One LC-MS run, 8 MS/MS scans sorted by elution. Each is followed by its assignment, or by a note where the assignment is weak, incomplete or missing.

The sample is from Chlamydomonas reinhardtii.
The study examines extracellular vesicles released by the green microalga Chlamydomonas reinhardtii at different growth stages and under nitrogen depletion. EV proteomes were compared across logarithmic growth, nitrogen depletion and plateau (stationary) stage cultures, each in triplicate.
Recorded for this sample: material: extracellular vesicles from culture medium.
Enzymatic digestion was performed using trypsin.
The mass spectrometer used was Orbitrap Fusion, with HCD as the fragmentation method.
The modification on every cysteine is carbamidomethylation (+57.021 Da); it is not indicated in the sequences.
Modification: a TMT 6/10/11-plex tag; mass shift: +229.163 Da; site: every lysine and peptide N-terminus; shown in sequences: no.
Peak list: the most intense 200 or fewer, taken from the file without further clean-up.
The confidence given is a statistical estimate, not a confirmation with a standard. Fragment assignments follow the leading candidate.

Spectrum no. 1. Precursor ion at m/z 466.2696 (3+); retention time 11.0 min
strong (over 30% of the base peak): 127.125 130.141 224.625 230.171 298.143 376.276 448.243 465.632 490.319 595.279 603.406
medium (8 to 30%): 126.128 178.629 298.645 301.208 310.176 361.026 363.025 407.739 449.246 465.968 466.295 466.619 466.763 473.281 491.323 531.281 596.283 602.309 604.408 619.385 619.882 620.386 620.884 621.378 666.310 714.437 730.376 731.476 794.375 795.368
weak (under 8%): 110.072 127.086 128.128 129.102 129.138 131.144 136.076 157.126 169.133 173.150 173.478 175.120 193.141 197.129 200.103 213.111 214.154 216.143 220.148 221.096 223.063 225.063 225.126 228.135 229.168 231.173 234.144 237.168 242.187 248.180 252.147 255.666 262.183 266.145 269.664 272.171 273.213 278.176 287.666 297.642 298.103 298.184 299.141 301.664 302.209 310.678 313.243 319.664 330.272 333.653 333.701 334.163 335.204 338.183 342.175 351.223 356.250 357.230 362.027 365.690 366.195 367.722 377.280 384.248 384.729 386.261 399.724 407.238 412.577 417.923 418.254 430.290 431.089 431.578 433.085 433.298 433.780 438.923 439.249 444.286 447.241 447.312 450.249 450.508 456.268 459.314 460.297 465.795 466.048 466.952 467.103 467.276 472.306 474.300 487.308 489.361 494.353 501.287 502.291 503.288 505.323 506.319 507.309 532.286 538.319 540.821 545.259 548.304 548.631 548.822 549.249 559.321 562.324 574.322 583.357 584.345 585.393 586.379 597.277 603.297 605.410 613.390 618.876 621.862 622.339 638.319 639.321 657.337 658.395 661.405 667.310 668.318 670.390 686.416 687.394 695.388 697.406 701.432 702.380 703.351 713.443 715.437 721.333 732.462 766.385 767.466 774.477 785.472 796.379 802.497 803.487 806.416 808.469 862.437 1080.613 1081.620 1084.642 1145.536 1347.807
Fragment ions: 376.28 y1, 505.32 y2, 731.48 y4, 1080.61 y7, 448.24 b2, 595.28 b3, 666.31 b4, 487.31 y2-H2O, 531.28 b3-CH4SO, 638.32 a4, 230.17 tag ion, 126.13 tag reporter, 127.13 tag reporter, 128.13 tag reporter, 129.14 tag reporter, 130.14 tag reporter, 131.14 tag reporter, 231.17 tag ion 13C, 377.28 y1 13C, 449.25 b2 13C, 450.25 b2 13C2, 532.29 b3-CH4SO 13C, 596.28 b3 13C, 639.32 a4 13C, 667.31 b4 13C, 668.32 b4 13C2, 1081.62 y7 13C
Proposed peptide: SMM(+15.99)ALIEK
Posterior probability: 65%

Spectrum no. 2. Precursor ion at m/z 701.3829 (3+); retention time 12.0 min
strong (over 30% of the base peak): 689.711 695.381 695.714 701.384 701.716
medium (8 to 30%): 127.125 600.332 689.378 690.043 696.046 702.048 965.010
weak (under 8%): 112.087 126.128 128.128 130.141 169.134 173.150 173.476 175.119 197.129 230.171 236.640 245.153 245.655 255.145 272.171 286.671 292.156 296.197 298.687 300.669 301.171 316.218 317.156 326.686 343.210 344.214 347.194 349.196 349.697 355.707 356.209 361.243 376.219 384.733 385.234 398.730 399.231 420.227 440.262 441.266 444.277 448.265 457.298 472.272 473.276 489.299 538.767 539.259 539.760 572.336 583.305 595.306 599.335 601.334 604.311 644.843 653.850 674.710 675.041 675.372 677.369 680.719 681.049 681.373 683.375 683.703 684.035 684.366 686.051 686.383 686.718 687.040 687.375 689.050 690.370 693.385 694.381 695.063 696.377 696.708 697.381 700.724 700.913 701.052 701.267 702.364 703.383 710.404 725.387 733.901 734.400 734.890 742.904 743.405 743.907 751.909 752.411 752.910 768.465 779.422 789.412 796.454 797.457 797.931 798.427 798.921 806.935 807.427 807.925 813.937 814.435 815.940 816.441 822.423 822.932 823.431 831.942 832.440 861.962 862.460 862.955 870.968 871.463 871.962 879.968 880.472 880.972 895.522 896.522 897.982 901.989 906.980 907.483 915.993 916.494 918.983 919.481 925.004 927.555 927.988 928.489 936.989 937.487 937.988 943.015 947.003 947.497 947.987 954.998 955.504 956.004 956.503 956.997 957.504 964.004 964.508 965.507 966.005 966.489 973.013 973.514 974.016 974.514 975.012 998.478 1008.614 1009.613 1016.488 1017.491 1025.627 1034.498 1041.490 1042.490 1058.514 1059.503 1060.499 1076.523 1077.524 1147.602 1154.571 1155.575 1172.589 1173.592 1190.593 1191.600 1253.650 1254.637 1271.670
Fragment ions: nothing assigned
Proposed peptide: no reliable match

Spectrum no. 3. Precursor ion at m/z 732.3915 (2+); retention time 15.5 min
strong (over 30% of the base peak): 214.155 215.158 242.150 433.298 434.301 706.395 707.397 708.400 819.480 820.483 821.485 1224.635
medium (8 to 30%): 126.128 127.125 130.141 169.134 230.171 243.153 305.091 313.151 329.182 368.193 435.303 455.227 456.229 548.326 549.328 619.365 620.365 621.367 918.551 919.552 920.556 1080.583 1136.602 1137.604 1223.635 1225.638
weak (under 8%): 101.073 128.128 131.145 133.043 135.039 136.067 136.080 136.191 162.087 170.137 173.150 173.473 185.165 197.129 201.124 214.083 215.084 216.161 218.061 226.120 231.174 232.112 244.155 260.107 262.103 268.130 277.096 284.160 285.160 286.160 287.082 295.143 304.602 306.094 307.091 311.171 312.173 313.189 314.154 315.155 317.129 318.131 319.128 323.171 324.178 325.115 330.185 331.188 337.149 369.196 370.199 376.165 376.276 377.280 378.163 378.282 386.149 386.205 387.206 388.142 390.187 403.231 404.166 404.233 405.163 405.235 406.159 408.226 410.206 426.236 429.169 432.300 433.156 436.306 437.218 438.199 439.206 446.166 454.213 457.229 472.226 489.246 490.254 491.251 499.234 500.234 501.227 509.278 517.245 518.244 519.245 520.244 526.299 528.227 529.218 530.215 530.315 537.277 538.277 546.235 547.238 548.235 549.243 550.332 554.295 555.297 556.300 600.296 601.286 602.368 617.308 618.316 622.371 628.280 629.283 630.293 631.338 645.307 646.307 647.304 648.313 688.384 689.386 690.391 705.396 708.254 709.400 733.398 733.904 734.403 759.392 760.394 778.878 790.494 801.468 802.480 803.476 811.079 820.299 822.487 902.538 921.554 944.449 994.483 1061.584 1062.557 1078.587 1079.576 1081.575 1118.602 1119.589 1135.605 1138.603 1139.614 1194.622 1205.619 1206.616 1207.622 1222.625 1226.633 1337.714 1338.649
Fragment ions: nothing assigned
Proposed peptide: not identified

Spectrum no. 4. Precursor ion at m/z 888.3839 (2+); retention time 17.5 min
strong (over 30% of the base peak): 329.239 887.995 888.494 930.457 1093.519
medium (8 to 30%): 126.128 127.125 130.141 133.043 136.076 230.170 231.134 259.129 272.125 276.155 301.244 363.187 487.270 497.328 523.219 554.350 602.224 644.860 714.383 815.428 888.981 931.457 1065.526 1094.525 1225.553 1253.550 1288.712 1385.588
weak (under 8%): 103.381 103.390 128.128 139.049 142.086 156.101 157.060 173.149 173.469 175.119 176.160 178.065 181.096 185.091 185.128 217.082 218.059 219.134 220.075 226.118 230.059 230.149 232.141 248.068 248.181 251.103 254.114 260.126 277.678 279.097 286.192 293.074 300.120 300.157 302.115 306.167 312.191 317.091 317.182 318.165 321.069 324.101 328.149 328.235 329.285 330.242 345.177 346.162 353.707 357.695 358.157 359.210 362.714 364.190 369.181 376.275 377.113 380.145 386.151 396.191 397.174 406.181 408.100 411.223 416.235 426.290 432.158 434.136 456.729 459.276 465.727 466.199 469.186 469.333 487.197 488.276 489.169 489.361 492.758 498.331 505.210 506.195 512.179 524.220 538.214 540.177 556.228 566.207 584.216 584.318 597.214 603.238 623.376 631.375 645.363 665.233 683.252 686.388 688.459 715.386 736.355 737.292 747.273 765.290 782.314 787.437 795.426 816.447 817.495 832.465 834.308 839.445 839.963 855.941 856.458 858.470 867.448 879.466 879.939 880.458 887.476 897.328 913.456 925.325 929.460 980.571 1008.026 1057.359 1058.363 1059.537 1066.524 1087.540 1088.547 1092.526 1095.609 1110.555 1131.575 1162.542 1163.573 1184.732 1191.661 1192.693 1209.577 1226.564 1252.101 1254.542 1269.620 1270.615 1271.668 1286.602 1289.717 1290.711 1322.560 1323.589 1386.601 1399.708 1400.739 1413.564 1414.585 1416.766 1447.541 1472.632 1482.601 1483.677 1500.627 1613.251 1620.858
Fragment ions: nothing assigned
Proposed peptide: unidentified

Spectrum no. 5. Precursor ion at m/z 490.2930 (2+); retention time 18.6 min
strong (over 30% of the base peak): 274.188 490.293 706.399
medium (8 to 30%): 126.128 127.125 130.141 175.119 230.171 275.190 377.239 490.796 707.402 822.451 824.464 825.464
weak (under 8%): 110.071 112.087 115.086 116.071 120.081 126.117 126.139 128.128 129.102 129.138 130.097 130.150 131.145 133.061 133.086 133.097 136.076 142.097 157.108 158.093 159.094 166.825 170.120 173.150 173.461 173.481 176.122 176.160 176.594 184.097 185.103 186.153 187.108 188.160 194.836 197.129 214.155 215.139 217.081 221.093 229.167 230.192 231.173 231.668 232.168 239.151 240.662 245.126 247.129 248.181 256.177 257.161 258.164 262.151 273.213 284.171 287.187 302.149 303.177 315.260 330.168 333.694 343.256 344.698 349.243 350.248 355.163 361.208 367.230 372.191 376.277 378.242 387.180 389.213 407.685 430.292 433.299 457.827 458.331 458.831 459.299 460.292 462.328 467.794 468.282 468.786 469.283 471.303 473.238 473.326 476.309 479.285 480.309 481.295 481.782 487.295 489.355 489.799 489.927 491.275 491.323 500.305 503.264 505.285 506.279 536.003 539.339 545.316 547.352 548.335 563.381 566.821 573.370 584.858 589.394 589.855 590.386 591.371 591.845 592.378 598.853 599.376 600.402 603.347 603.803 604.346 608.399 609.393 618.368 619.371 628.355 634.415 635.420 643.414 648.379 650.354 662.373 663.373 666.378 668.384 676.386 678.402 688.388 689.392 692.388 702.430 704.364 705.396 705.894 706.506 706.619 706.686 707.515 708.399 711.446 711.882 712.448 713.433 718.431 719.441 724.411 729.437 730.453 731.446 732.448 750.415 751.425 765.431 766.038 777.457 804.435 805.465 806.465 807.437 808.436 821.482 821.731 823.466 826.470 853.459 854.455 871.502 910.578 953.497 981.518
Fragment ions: nothing assigned
Proposed peptide: no reliable match

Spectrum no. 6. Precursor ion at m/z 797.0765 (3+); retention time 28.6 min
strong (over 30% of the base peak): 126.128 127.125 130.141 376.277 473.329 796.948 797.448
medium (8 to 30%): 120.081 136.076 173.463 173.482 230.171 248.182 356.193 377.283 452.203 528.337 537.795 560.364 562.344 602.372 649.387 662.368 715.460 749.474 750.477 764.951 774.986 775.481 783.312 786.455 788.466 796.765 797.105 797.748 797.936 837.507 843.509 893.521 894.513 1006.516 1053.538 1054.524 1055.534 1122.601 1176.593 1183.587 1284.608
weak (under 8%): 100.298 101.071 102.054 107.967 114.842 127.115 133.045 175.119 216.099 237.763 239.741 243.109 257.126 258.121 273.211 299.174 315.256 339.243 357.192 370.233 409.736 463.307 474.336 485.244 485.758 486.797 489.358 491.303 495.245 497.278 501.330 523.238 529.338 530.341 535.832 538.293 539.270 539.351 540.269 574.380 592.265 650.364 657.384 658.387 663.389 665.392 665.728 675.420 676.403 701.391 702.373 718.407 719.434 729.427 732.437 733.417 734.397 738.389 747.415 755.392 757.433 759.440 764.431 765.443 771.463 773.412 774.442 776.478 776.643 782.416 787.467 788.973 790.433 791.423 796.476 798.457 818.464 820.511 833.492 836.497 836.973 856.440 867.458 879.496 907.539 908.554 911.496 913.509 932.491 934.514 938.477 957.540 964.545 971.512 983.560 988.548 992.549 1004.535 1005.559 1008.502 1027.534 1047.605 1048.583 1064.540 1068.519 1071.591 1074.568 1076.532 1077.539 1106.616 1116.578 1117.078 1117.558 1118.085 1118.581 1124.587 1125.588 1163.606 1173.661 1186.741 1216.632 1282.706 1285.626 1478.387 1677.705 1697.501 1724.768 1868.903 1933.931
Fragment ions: nothing assigned
Proposed peptide: none found

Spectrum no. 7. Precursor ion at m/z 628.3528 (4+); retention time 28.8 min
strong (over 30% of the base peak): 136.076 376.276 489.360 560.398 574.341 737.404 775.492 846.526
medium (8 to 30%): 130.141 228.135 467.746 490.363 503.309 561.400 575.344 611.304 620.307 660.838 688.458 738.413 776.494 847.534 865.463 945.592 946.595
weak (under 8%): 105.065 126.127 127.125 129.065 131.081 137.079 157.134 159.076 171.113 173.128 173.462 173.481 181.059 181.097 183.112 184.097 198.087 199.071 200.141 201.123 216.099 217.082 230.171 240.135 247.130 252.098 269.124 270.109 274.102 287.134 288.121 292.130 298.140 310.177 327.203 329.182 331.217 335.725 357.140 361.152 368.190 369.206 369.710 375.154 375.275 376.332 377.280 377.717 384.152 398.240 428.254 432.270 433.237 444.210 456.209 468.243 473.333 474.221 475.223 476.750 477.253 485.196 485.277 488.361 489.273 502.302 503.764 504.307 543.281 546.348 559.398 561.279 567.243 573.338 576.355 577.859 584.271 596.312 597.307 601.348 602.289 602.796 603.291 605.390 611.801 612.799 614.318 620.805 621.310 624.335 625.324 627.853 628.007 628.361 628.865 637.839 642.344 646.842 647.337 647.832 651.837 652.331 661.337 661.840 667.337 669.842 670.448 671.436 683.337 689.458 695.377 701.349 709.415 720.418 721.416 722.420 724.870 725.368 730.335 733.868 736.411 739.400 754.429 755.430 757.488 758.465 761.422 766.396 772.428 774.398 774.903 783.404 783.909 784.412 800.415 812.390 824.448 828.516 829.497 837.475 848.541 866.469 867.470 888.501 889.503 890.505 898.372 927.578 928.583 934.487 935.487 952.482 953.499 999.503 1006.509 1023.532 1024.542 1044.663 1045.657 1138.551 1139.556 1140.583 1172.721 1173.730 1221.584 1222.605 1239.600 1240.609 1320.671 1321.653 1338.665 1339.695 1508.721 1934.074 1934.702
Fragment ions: nothing assigned
Proposed peptide: unidentified

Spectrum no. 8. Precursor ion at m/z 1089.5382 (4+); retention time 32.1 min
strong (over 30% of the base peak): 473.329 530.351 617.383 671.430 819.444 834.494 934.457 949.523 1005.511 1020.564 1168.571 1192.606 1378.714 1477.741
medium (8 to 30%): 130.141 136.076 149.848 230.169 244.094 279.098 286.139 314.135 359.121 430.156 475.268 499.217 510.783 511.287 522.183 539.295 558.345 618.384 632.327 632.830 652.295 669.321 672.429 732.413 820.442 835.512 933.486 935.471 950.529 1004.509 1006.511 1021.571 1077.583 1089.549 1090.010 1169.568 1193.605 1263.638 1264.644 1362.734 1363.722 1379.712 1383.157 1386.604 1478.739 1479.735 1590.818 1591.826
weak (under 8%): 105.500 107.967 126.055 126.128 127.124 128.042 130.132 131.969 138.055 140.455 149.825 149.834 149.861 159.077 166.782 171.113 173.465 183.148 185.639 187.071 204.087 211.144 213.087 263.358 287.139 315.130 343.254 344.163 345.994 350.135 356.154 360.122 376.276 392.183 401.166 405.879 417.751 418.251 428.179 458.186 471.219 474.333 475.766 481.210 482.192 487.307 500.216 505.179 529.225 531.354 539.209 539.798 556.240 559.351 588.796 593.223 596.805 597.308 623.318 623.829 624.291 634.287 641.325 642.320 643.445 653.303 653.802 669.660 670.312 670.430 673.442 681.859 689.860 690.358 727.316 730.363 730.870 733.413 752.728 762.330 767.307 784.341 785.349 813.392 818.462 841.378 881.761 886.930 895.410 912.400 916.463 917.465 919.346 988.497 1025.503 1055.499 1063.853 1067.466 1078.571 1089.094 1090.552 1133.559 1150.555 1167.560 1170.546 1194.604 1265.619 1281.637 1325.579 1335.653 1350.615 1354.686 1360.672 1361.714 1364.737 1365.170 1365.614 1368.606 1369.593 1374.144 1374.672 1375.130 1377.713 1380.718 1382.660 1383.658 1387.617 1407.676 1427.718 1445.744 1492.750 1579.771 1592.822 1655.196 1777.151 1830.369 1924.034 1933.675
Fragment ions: nothing assigned
Proposed peptide: none found